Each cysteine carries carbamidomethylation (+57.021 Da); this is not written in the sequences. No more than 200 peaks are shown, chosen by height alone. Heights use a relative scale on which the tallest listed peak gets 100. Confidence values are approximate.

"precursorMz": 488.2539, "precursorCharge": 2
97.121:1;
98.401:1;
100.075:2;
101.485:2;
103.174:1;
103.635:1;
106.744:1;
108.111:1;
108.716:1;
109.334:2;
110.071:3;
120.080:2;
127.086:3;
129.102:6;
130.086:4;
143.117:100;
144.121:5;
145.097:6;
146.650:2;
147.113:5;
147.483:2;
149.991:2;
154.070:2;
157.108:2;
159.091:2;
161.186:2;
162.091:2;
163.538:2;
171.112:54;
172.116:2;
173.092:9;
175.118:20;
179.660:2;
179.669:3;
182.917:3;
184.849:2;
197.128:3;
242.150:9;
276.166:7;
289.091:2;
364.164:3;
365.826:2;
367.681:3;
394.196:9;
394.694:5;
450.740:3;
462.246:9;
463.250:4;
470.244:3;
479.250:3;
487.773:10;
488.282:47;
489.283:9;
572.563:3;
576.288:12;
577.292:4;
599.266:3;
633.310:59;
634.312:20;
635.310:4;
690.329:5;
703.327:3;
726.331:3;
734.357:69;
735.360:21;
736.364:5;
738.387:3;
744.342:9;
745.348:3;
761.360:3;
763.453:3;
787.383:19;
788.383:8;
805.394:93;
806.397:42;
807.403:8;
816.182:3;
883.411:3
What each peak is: 175.118 y1 +R, 276.166 y2 +T, 462.246 y3 +W, 576.288 y4 +N, 633.310 y5 +G, 734.357 y6 +T, 367.681 y6++, 805.394 y7 +A, 171.112 b2 +GL, 242.150 b3 +A, 157.108 y1-H2O, 787.383 y7-H2O, 394.196 y7-H2O++, 450.740 y8-H2O++, 143.117 a2, 479.250 precursor-H2O++, 145.097 int. AT-CO, 173.092 int. AT, 159.091 immonium W, 144.121 a2 isotope, 172.116 b2 isotope, 394.694 y7-H2O++ isotope, 463.250 y3 isotope, 577.292 y4 isotope, 634.312 y5 isotope, 635.310 y5 2nd isotope, 735.360 y6 isotope, 736.364 y6 2nd isotope, 788.383 y7-H2O isotope, 806.397 y7 isotope, 807.403 y7 2nd isotope
Best match: GLATGNWTR
ID confidence: high, 99%
Modifications: none | Elemental formula: C42H66N14O13 | Calculated monoisotopic mass: 974.4934 Da | Intensity explained: 77% | Measured neutral mass: 974.493 Da | Residues the ladder does not order: G1-L2

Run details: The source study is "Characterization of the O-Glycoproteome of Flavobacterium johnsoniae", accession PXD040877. The sample analysed here came from Flavobacterium johnsoniae UW101. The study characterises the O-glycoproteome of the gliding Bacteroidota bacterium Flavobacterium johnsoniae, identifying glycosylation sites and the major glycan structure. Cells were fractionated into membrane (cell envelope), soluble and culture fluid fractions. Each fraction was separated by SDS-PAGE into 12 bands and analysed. Sample conditions: strain: UW101; extract: SDS-PAGE gel bands, trypsin digest. Proteins were proteolysed with trypsin. What were the spectra measured on? Orbitrap Fusion Lumos.